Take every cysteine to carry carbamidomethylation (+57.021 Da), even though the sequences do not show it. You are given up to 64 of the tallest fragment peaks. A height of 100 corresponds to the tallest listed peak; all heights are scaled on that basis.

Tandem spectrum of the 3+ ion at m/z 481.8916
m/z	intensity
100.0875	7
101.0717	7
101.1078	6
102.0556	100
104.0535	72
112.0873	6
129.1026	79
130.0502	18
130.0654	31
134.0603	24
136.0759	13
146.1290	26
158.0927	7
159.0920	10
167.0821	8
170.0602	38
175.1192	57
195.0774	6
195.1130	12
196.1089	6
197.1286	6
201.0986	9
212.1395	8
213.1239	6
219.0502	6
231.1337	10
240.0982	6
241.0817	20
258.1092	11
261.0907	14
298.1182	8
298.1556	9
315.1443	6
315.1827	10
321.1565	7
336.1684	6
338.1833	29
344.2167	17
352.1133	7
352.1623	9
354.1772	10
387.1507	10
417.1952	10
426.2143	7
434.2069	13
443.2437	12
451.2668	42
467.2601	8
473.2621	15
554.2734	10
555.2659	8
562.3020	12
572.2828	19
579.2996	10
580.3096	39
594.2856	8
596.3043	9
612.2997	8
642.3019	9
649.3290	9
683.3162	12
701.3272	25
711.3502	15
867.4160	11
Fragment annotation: no ion series assigned
Assignment: none found
Neutral mass: 1442.653 Da

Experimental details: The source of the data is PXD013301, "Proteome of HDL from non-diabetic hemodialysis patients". The sample was taken from Homo sapiens. Sample conditions: material: HDL from plasma; clinical group: healthy control (potential kidney donor). The proteins were cleaved with trypsin. Data acquired on Q Exactive.